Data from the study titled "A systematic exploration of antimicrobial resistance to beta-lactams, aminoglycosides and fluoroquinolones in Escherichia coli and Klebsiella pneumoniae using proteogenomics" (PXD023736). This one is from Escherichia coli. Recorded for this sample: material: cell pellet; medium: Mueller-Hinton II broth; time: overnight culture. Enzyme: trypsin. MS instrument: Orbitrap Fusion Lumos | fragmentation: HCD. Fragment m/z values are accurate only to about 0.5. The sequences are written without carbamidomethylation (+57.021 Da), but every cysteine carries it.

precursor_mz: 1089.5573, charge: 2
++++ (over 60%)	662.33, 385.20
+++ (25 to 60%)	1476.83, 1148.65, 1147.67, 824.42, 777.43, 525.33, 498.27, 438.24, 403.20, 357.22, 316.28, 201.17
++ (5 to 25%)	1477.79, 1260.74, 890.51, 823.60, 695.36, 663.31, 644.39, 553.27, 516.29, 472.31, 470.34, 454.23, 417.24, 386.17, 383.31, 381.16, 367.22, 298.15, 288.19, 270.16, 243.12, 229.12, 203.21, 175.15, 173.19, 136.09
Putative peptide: SDISISVSELGSLLDHSGPHK
Probability correct: 0.99
Next best: none
Modified residues: none; Chemical formula: C93H152N26O34; Theoretical neutral mass: 2177.0964 Da; Error: +1.7 ppm; Matched intensity: 69%; Bond coverage: 14 of 20; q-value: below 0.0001; Precursor neutral mass: 2177.100 Da; Residues whose order the peaks leave open: S1-D2, S6-V7, G11-L13, P19-K21
Annotated peaks:
381.16 y3
438.24 y4
525.33 y5
662.33 y6
777.43 y7
890.51 y8
1147.67 y11
1260.74 y12
695.36 y13++
1476.83 y14
203.21 b2
316.28 b3
403.20 b4
516.29 b5
644.39 y6-H2O
298.15 b3-H2O
385.20 b4-H2O
498.27 b5-H2O
175.15 a2
288.19 a3
386.17 b4-H2O M+1
663.31 y6 M+1
1148.65 y11 M+1
1477.79 y14 M+1